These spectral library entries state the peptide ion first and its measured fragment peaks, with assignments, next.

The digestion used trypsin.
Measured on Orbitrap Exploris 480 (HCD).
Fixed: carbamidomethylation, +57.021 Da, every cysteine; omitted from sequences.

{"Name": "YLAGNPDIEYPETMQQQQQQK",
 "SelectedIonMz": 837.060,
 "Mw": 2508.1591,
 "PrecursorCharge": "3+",
 "mzs": [101.071, 102.055, 104.053, 129.102, 130.086, 136.075, 147.112, 199.107, 213.086, 227.102, 240.097, 249.159, 257.123, 258.144, 275.171, 277.154, 310.139, 326.170, 328.150, 385.215, 386.202, 403.231, 449.230, 455.213, 474.235, 502.229, 514.261, 519.257, 531.287, 587.242, 618.275, 642.320, 659.345, 678.322, 678.815, 687.326, 697.310, 715.306, 731.338, 756.368, 768.859, 769.366, 770.377, 787.404, 827.389, 834.366, 843.359, 844.407, 860.382, 898.436, 915.463, 945.448, 956.438, 973.460, 980.446, 1023.449, 1046.504, 1119.500, 1130.525, 1136.523, 1147.548, 1276.591, 1356.628, 1373.647],
 "intensities": [137, 90, 177, 157, 122, 999, 259, 100, 94, 288, 84, 372, 130, 107, 153, 216, 174, 75, 192, 73, 135, 144, 72, 186, 103, 109, 114, 168, 200, 89, 169, 127, 277, 91, 189, 525, 66, 94, 150, 70, 130, 158, 184, 365, 67, 75, 89, 174, 107, 217, 362, 65, 125, 386, 74, 89, 256, 150, 69, 363, 264, 96, 146, 451],
 "label": ["immonium Q", "immonium E", "immonium M", "y1-H2O", "y1-NH3", "immonium Y", "y1", "int(PE-CO)", "int(PD)", "int(PE)", "", "a2", "int(QQ)", "y2-NH3", "y2", "b2", "int(PET-H2O)", "int(PDI)", "int(PET)", "", "y3-NH3", "y3", "", "int(PDIE)", "", "b5-NH3", "y4-NH3", "b5", "y4", "", "int(PDIEY)", "y5-NH3", "y5", "y11-H2O(2+)", "y11-NH3(2+)", "y11(2+)", "", "int(PETMQQ)", "b7", "", "y12(2+)", "y12(2+) isotope", "y6-NH3", "y6", "b8-NH3", "", "", "", "", "y7-NH3", "y7", "", "b9-NH3", "b9", "", "", "y8", "b10-NH3", "y9-NH3", "b10", "y9", "y10", "y11-NH3", "y11"]}
Confidence: secure, 99%